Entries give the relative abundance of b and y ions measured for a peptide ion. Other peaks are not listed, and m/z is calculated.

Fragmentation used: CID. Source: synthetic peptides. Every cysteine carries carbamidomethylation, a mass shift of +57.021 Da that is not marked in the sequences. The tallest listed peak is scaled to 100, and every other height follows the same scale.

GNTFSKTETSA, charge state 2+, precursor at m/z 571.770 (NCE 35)
```text
177.087 = 15 y2
273.119 = 20 b3
278.135 = 10 y3
420.188 = 15 b4
483.730 = 5 b9(2+)
486.238 = 30 y9(2+)
507.220 = 40 b5
508.225 = 30 y5
527.246 = 70 b10(2+)
543.259 = 10 y10(2+)
635.315 = 15 b6
636.320 = 30 y6
723.352 = 100 y7
736.362 = 10 b7
865.405 = 35 b8
870.420 = 60 y8
966.453 = 60 b9
971.468 = 25 y9
```

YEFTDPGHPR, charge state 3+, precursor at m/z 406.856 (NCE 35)
```text
205.119 = 3 y3(2+)
272.172 = 5 y2
282.156 = 83 y5(2+)
293.113 = 23 b2
339.670 = 4 y6(2+)
390.193 = 8 y7(2+)
440.182 = 2 b3
463.728 = 100 y8(2+)
466.252 = 6 y4
528.249 = 8 y9(2+)
563.305 = 9 y5
656.256 = 19 b5
678.332 = 2 y6
```

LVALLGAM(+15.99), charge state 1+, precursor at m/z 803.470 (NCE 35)
```text
237.090 = 2 y2
284.197 = 8 b3
294.112 = 8 y3
397.281 = 26 b4
407.196 = 42 y4
510.365 = 47 b5
520.280 = 36 y5
567.386 = 27 b6
591.317 = 36 y6
638.424 = 100 b7
690.385 = 1 y7
```

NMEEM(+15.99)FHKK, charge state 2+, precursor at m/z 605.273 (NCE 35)
```text
246.091 = 29 b2
275.208 = 36 y2
375.133 = 21 b3
412.267 = 14 y3
418.210 = 7 y6(2+)
468.173 = 7 b7(2+)
482.731 = 29 y7(2+)
504.176 = 36 b4
532.220 = 64 b8(2+)
548.252 = 57 y8(2+)
559.335 = 43 y4
651.211 = 7 b5
706.370 = 29 y5
798.280 = 21 b6
835.413 = 50 y6
935.339 = 36 b7
964.456 = 86 y7
1063.434 = 100 b8
```